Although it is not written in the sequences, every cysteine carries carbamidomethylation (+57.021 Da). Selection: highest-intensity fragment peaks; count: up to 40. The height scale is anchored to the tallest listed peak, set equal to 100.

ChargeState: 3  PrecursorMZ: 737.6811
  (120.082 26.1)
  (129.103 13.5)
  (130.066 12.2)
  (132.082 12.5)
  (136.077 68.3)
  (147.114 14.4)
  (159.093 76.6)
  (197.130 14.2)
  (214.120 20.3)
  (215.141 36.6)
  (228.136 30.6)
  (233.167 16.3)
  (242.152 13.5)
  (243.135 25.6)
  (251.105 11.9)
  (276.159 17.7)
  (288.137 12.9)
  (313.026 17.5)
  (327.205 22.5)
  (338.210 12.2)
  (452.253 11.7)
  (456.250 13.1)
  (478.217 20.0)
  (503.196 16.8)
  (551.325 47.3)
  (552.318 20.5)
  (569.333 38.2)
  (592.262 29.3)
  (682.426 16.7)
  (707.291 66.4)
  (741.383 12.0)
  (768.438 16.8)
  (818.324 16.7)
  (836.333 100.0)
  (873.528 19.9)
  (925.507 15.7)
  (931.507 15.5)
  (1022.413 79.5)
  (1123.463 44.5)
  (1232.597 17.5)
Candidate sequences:
- ELLNVIQDYTWEDNSDEK [secure]
Modifications: none
Theoretical neutral mass: 2210.0015 Da
Matched intensity: 79%
Source protein: VPS35 endosomal protein-sorting factor-like (VPS35L, Q7Z3J2)
Neutral mass: 2210.021 Da
Fragment matches:
| m/z | ion |
|---|---|
| 129.103 | y(1)-H2O+ |
| 136.077 | Imm-Y |
| 147.114 | y(1)+ |
| 159.093 | Imm-W |
| 214.120 | int NV |
| 215.141 | a(2)+ |
| 228.136 | int LN |
| 242.152 | int IQ |
| 243.135 | b(2)+ |
| 276.159 | y(2)+ |
| 288.137 | int TW |
| 327.205 | int LNV |
| 338.210 | b(3)-H2O+ |
| 452.253 | b(4)-H2O+ |
| 456.250 | int VIQD |
| 478.217 | y(4)+ |
| 503.196 | y(8)-NH3++ |
| 551.325 | b(5)-H2O+ |
| 569.333 | b(5)+ |
| 592.262 | y(5)+ |
| 707.291 | y(6)+ |
| 818.324 | y(7)-H2O+ |
| 836.333 | y(7)+ |
| 925.507 | b(8)+ |
| 1022.413 | y(8)+ |
| 1123.463 | y(9)+ |

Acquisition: This sample is of Homo sapiens origin. Proteolytic enzyme: trypsin. How were the ions fragmented? By HCD.